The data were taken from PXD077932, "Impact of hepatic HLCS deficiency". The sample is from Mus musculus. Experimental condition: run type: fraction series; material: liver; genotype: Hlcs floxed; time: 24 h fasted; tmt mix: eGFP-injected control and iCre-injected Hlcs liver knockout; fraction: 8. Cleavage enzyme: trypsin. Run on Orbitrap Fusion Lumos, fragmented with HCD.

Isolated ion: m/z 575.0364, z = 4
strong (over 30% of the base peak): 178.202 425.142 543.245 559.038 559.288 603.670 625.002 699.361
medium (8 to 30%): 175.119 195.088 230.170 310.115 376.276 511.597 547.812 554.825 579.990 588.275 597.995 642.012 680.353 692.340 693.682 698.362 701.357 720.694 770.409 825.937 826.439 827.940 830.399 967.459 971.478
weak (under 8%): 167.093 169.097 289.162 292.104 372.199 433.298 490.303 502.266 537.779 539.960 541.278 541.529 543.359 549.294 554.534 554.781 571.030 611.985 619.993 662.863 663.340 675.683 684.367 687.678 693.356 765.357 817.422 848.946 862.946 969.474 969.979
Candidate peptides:
#1 HGDDLRNTK[+229.1629]HEISEM[+15.9949]NR [0.98]
Chemical formula: C90[13C]4H154N31[15N]O33S
Calculated mass: 2296.1181 Da
Precursor error: -0.7 ppm
Bond coverage: 8 of 16
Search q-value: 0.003
Neutral mass: 2296.116 Da
Order not fixed by the main ion series: L5-E11, S13-M15
Annotated peaks: 167.09 -> a2, 175.12 -> y1, 195.09 -> b2, 230.17 -> whole tag, 289.16 -> y2, 292.10 -> b3-H2O, 310.12 -> b3, 372.20 -> y3-CH4SO, 425.14 -> b4, 511.60 -> b11^3, 549.29 -> b12^3, 559.04 -> p-CH4SO^4, 559.29 -> p-CH4SO^4+i, 588.28 -> y5-CH4SO, 625.00 -> y13^3, 663.34 -> y14^3, 701.36 -> y6-CH4SO, 720.69 -> y16^3, 765.36 -> y6, 830.40 -> y7-CH4SO, 967.46 -> y8-CH4SO